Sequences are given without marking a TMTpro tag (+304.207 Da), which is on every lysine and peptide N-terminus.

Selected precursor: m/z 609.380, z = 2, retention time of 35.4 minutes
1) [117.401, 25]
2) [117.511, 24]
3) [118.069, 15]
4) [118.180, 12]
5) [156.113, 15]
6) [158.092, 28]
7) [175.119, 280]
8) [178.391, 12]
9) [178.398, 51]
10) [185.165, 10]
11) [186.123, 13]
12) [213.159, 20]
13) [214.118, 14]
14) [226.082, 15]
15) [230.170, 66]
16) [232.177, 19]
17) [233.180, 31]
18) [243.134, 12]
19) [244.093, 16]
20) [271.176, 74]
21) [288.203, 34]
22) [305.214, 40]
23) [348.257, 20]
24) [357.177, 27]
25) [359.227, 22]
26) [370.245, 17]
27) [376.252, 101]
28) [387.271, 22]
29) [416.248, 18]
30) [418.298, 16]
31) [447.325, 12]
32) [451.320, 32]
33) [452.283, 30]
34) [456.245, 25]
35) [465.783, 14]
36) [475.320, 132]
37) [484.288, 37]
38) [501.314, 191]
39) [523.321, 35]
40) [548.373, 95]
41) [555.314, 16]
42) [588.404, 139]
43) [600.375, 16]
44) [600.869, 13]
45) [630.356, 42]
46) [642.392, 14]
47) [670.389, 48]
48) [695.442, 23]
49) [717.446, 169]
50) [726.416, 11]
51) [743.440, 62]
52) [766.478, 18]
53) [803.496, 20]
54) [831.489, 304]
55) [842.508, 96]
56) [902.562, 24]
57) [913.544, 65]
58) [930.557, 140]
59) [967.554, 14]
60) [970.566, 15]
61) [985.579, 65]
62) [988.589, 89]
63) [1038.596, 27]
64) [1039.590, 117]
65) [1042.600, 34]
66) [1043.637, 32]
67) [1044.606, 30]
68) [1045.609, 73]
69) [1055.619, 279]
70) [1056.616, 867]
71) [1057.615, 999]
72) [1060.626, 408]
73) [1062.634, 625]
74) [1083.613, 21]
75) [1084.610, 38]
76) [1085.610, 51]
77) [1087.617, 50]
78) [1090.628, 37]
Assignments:
175.12 → y1 +R
288.20 → y2 +L
387.27 → y3 +V
501.31 → y4 +N
630.36 → y5 +E
743.44 → y6 +L
842.51 → y7 +V
376.25 → b1 +A
475.32 → b2 +V
588.40 → b3 +L
717.45 → b4 +E
831.49 → b5 +N
930.56 → b6 +V
1043.64 → b7 +L
158.09 → y1-NH3
271.18 → y2-NH3
370.25 → y3-NH3
484.29 → y4-NH3
726.42 → y6-NH3
348.26 → a1
447.33 → a2
803.50 → a5
902.56 → a6
600.38 → p-H2O²⁺
600.87 → p-NH3²⁺
357.18 → LEN internal
456.25 → VLEN internal
305.21 → tag ion
Proposed peptides:
* AVLENVLR	near certain
Modifications: only the fixed ones; Chemical formula: C48[13C]7H97N13[15N]2O15; Theoretical neutral mass: 1216.7464 Da; Matched intensity: 31%; Backbone bonds with an ion: 7 of 7; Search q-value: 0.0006

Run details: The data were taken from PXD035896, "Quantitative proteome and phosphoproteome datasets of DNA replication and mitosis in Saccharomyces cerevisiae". The sample was taken from Saccharomyces cerevisiae. Conditions of this sample: strain: W303; material: cells; genotype: wild type; medium: YEPD (yeast extract, peptone, glucose); method: TMT isobaric labelling. Digested with trypsin. Fragmentation was carried out by HCD.